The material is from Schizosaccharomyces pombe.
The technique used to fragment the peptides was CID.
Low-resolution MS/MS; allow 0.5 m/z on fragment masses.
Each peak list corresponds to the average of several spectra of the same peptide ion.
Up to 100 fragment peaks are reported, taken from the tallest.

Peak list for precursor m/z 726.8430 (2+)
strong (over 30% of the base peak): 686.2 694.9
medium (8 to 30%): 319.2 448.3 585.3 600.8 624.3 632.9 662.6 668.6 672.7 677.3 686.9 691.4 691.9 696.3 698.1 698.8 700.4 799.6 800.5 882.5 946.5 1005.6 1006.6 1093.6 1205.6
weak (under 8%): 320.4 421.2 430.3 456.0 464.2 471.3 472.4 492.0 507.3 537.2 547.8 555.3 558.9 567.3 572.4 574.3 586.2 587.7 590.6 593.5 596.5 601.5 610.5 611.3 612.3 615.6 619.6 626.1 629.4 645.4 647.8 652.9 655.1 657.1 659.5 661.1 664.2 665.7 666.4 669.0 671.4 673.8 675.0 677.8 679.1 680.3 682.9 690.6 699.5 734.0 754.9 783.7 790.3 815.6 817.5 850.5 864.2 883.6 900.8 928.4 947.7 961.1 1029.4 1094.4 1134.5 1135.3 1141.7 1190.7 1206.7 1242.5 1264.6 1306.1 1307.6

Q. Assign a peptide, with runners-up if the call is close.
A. STGNFM(ox)TLHEATK (99%)

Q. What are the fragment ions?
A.
632.9  y11++
585.3  y5
799.6  y7
946.5  y8
1205.6  b11
448.3  y4
1005.6  b9
800.5  y7 isotope
1093.6  y9
319.2  y3
1206.7  b11 isotope
586.2  y5 isotope
430.3  y4-H2O
567.3  y5-H2O
507.3  b5
1134.5  b10
1264.6  y11
850.5  b8-H2O
1094.4  y9 isotope

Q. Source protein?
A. Putative leucine--tRNA ligase, cytoplasmic (lrs1, Q10490), residues 741 to 753.

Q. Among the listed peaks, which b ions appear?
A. b5, b9, b10 and b11.

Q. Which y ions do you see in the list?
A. y3, y4, y5, y7, y8, y9 and y11.